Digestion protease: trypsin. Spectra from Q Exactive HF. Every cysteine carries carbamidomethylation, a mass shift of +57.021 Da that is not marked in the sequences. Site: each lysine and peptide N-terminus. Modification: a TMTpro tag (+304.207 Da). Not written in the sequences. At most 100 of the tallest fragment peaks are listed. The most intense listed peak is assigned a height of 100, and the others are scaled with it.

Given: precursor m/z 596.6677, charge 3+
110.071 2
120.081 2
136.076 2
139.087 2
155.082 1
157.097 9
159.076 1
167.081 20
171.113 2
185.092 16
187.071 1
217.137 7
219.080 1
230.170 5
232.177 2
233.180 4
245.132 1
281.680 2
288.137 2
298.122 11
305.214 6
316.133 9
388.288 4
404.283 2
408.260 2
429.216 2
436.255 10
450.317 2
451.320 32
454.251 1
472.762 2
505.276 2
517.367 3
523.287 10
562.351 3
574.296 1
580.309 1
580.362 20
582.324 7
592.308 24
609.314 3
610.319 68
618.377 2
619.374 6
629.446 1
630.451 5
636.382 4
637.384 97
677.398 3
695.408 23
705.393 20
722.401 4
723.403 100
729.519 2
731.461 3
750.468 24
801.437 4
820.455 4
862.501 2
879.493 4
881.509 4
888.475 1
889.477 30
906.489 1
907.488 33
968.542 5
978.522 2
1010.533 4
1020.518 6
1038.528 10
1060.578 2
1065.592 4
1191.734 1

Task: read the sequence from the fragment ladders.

Precursor m/z 596.6677 at 3+ works out to 1786.981 Da neutral mass.

y series, reading in from the C-terminus, initial value water plus a proton (19.018):
y1 451.320: +432.302 = K(+304.21)
y2 580.362: +129.042 = E
y3 637.384: +57.022 = G
y4 750.468: +113.084 = L/I
y5 881.509: +131.041 = M
y6 968.542: +87.033 = S
y7 1065.592: +97.050 = P
Last y ion to whole peptide (MH+): 722.40 = a gap (residues unknown)

b series | from N-terminus | start H+ (1.007):
b1 436.255: +435.248 = M with the terminal +304.21
b2 523.287: +87.032 = S
b3 610.319: +87.032 = S
b4 723.403: +113.084 = L/I
b5 820.455: +97.052 = P
b6 907.488: +87.033 = S
b7 1038.528: +131.040 = M

Sequence matched: MSSIPSMIGEK (theoretical mass 1786.982 Da). The masses do not tell L from I, so that choice is not read from the ladders.

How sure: very high, 99%
Ion assignments: 157.10 [int. PS-CO] | 159.08 [int. GE-CO] | 167.08 [int. PS-H2O] | 171.11 [int. IG] | 185.09 [int. PS] | 187.07 [int. GE] | 217.14 [int. MI-CO] | 219.08 [int. SM] | 245.13 [int. MI] | 281.68 [y2-H2O 2+] | 298.12 [int. PSM-H2O] | 305.21 [cleaved tag] | 316.13 [int. PSM] | 408.26 [a1] | 429.22 [int. IPSM] | 436.26 [b1] | 451.32 [y1] | 505.28 [b2-H2O] | 523.29 [b2] | 562.35 [y2-H2O] | 580.36 [y2] | 582.32 [a3] | 592.31 [b3-H2O] | 610.32 [b3] | 619.37 [y3-H2O] | 637.38 [y3] | 695.41 [a4] | 705.39 [b4-H2O] | 723.40 [b4] | 750.47 [y4] | 820.46 [b5] | 879.49 [a6] | 881.51 [y5] | 889.48 [b6-H2O] | 907.49 [b6] | 968.54 [y6] | 1010.53 [a7] | 1020.52 [b7-H2O] | 1038.53 [b7] | 1065.59 [y7]